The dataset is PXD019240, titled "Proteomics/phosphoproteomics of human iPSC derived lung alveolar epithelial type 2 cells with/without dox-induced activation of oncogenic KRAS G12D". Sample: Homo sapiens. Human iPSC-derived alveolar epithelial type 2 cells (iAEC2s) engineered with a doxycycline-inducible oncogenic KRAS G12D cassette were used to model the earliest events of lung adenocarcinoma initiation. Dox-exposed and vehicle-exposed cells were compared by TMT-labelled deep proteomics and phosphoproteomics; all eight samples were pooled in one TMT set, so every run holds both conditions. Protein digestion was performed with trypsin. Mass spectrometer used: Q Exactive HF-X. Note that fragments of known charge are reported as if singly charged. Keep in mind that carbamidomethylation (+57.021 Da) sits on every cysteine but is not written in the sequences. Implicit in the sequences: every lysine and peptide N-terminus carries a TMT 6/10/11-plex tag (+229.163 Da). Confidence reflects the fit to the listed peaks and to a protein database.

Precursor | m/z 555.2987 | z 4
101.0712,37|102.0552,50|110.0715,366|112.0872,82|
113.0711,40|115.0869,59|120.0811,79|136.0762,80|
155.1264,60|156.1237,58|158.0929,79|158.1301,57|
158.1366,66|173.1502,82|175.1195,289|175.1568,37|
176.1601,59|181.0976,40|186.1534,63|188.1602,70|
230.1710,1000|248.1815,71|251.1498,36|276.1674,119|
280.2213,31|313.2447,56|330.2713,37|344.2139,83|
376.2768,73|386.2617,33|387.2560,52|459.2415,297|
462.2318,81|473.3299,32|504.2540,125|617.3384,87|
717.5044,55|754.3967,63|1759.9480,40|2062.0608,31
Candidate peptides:
1. NDERDTFKHLGTGNR	0.90
Precursor mass error: +0.0 ppm | Backbone bonds with an ion: 6 of 14 | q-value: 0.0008 | From protein: Prolyl 4-hydroxylase subunit alpha-2 (P4HA2, O15460) | Organism: Homo sapiens | Precursor neutral mass: 2217.166 Da
Fragment matches:
imm E 102.0552
imm H 110.0715
imm R-NH3 112.0872
imm F 120.0811
y1-NH3 158.0929
y1 175.1195
tag ion 230.1710
b1 344.2139
b2 459.2415
y5 504.2540
y6 617.3384
y7 754.3967
y13 1759.9480